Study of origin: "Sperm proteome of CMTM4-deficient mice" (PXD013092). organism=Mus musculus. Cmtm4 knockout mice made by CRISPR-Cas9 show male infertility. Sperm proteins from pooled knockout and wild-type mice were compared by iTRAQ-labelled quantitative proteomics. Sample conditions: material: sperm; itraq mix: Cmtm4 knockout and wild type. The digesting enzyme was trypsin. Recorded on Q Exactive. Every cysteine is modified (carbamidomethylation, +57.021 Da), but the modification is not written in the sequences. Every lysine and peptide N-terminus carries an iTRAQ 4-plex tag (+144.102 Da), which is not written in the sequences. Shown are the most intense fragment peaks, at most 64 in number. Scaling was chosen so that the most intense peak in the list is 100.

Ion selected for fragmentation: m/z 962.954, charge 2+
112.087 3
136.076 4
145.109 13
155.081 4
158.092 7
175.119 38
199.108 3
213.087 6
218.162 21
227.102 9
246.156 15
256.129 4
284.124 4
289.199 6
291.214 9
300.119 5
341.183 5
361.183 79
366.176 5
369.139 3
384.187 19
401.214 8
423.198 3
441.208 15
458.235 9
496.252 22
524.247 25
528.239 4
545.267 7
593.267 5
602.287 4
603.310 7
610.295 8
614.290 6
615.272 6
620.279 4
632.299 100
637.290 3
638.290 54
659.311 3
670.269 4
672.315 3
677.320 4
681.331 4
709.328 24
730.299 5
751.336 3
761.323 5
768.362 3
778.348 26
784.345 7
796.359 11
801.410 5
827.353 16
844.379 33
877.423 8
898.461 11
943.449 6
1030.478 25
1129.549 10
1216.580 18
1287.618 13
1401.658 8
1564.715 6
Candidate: TDYNASVSVPDSSGPER [secure]
PTMs: only the fixed ones
Calculated mass: 1923.8932 Da
Explained intensity: 88%
Cleavages seen: 14 of 16
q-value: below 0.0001
Taxon: Mus musculus
Order not fixed by the main ion series: P10-D11, P15-E16
Peak assignments: 112.087 is imm R-NH3 | 136.076 is imm Y | 145.109 is intact tag | 155.081 is GP internal | 158.092 is y1-NH3 | 175.119 is y1 | 199.108 is PE-CO internal | 213.087 is PD internal | 218.162 is a1 | 227.102 is PE internal | 246.156 is b1 | 284.124 is GPE internal | 300.119 is PDS internal | 361.183 is b2 | 384.187 is y3-NH3 | 401.214 is y3 | 441.208 is y4-NH3 | 458.235 is y4 | 496.252 is a3 | 524.247 is b3 | 528.239 is y5-NH3 | 545.267 is y5 | 610.295 is a4 | 614.290 is y6-H2O | 615.272 is y6-NH3 | 620.279 is b4-H2O | 632.299 is y6 | 638.290 is b4 | 681.331 is a5 | 709.328 is b5 | 730.299 is y7-NH3 | 768.362 is a6 | 778.348 is b6-H2O | 796.359 is b6 | 827.353 is y8-NH3 | 844.379 is y8 | 877.423 is b7-H2O | 943.449 is y9 | 1030.478 is y10 | 1129.549 is y11 | 1216.580 is y12 | 1287.618 is y13 | 1401.658 is y14 | 1564.715 is y15